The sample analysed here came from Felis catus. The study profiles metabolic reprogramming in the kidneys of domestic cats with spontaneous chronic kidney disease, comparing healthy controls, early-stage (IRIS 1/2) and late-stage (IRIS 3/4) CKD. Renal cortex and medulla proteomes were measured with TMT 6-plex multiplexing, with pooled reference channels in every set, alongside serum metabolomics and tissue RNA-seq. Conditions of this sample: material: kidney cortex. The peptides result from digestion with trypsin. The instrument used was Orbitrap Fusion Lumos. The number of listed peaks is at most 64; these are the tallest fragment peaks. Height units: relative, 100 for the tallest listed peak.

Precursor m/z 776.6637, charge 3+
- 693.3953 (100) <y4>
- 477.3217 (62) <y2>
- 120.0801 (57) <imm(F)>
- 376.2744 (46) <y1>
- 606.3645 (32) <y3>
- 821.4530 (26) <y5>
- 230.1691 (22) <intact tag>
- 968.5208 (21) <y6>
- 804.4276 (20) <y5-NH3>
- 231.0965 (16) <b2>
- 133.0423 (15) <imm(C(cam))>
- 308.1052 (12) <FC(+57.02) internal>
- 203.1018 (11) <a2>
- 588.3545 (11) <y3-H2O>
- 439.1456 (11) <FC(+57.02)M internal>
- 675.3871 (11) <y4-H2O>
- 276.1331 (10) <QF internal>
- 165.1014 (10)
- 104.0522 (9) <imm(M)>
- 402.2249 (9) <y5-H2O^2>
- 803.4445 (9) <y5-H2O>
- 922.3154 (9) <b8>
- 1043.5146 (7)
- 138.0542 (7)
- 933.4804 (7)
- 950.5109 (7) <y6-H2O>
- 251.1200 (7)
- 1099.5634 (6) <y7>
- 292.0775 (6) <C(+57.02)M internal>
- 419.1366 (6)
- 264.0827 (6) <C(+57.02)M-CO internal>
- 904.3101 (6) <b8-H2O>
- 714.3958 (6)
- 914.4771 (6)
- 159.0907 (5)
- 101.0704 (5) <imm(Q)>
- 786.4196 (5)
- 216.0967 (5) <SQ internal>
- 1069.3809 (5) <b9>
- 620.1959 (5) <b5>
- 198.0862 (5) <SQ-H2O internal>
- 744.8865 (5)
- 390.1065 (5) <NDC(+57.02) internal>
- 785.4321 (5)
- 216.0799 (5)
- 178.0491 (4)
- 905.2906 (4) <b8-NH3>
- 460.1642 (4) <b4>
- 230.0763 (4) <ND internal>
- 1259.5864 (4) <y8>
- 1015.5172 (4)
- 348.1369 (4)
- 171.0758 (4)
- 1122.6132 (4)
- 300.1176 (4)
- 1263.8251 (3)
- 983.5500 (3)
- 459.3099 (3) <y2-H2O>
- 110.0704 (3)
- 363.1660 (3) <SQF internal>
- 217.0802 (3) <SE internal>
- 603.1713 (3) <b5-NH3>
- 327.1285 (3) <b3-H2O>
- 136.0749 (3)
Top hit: TENDC(+57.02)SSQFC(+57.02)MFQSETK(+229.16) - confident
Modified residues: carbamidomethylation on C5, carbamidomethylation on C10 and a TMT 6/10/11-plex tag on K17
Molecular formula: C92[13C]4H147N24[15N]O36S3
Mass error: -0.6 ppm
Matched intensity: 84%
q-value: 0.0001
Source protein: Serotransferrin (TF, A0ABI7XZV6)
Position in protein: 640-656
Precursor neutral mass: 2326.969 Da